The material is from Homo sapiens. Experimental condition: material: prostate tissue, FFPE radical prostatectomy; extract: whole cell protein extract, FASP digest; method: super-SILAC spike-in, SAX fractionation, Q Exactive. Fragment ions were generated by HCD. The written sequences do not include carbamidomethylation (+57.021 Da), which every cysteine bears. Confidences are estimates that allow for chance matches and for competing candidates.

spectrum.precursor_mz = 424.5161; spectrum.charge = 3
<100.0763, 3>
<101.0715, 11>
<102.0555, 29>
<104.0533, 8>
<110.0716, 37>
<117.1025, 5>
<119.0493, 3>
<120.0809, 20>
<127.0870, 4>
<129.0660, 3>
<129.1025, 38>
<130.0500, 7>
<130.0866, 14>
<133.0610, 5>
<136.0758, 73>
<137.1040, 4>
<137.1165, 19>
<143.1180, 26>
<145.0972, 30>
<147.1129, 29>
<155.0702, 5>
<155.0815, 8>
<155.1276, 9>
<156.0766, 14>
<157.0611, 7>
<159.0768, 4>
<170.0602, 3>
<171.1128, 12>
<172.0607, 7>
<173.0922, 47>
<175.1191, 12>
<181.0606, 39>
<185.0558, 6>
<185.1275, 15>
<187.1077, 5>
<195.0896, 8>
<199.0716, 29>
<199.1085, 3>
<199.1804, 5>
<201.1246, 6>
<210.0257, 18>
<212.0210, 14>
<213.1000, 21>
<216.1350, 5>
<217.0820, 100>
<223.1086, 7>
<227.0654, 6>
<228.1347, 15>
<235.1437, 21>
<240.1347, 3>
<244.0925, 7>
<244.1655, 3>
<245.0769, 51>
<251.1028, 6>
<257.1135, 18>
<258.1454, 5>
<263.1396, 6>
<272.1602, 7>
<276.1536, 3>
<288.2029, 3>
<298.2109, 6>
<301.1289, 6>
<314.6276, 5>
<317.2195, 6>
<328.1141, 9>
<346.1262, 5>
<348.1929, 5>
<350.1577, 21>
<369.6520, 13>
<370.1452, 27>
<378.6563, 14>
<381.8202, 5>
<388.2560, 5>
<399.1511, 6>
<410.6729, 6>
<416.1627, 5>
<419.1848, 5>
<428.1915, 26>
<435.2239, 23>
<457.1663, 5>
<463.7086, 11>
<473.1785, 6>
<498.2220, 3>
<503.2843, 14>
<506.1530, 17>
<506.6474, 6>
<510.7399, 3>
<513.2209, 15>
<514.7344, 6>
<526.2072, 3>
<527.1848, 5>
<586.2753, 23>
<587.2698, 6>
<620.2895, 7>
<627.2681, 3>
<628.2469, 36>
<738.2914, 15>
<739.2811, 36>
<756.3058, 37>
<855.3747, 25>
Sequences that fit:
- DETAVQDYHGH | 99%
Modified residues: none
Theoretical neutral mass: 1270.5214 Da
Error: +3.9 ppm
Protein match: Prolyl endopeptidase (PREP, P48147)
Residues: 12-22
Marked peaks: 101.0715 -> immonium Q, 102.0555 -> immonium E, 110.0716 -> immonium H, 136.0758 -> immonium Y, 143.1180 -> AV-CO internal, 145.0972 -> TA-CO internal, 155.0815 -> TA-H2O internal, 156.0766 -> y1, 171.1128 -> AV internal, 173.0922 -> TA internal, 195.0896 -> y2-H2O, 213.1000 -> y2, 217.0820 -> a2, 227.0654 -> b2-H2O, 228.1347 -> VQ internal, 244.0925 -> QD internal, 245.0769 -> b2, 257.1135 -> y4^2, 272.1602 -> TAV internal, 301.1289 -> YH internal, 314.6276 -> y5^2, 328.1141 -> b3-H2O, 346.1262 -> b3, 350.1577 -> y3, 369.6520 -> y6-H2O^2, 370.1452 -> y6-NH3^2, 378.6563 -> y6^2, 399.1511 -> b4-H2O, 419.1848 -> y7-H2O^2, 428.1915 -> y7^2, 463.7086 -> y8^2, 473.1785 -> DYHG internal, 498.2220 -> b5-H2O, 513.2209 -> y4, 627.2681 -> b6-NH3, 628.2469 -> y5, 738.2914 -> y6-H2O, 739.2811 -> y6-NH3, 756.3058 -> y6, 855.3747 -> y7